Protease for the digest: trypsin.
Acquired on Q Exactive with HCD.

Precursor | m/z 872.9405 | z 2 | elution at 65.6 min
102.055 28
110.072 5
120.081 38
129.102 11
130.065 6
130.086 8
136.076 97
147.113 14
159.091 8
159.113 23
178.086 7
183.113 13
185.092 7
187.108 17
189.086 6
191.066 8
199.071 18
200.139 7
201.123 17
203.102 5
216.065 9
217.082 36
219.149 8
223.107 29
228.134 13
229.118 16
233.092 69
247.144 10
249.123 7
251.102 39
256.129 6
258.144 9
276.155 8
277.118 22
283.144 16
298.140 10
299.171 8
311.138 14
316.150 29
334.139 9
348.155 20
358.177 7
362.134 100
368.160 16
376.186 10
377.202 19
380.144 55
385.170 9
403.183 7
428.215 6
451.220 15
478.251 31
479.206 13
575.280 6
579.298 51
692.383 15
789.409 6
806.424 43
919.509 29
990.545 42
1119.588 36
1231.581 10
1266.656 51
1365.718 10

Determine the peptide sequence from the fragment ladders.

Neutral precursor mass: 1743.866 Da, from m/z 872.9405 at charge 2+.

The y series goes from the C-terminus, and its starting value is water plus a proton (19.018):
y1 147.113: +128.095 = K
y2 276.155: +129.042 = E
y3 377.202: +101.047 = T
y4 478.251: +101.049 = T
y5 579.298: +101.047 = T
y6 692.383: +113.085 = L/I
y7 806.424: +114.041 = N
y8 919.509: +113.085 = L/I
y9 990.545: +71.036 = A
y10 1119.588: +129.043 = E
y11 1266.656: +147.068 = F
y12 1365.718: +99.062 = V
From the last y ion to the intact peptide (MH+): 379.16 = an unassigned stretch

b series, reading in from the N-terminus, initial value a proton (1.007):
b2 251.102: +250.095 = a gap (could be C + F, or S + Y, in either order)
b3 380.144: +129.042 = E

So far the sequence reads [250.095 Da]EVFEALNLTTTEK, with masses in place of the unread parts. L is written for L/I.

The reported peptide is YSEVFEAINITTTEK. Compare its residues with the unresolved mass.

250.095 Da is YS, whose residues add up to 250.095.
The peptide's calculated mass is 1743.857 Da.

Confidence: 90%
What each peak is:
immonium E: 102.055
immonium F: 120.081
y1-H2O: 129.102
y1-NH3: 130.086
immonium Y: 136.076
y1: 147.113
internal TT-H2O: 185.092
internal SE-CO: 189.086
internal SE-H2O: 199.071
internal IN-CO: 200.139
internal EV-CO: 201.123
internal TT: 203.102
internal SE: 217.082
internal VF-CO: 219.149
a2: 223.107
internal IN: 228.134
internal EV: 229.118
b2-H2O: 233.092
internal VF: 247.144
internal FE-CO: 249.123
b2: 251.102
y2-H2O: 258.144
y2: 276.155
internal FE: 277.118
internal SEV-H2O: 298.140
internal AIN: 299.171
internal SEV: 316.150
internal FEA: 348.155
internal EVF-H2O: 358.177
b3-H2O: 362.134
internal EVF: 376.186
y3: 377.202
b3: 380.144
internal EAIN: 428.215
y4: 478.251
y5: 579.298
y6: 692.383
y7: 806.424
y8: 919.509
y9: 990.545
y10: 1119.588
y11: 1266.656
y12: 1365.718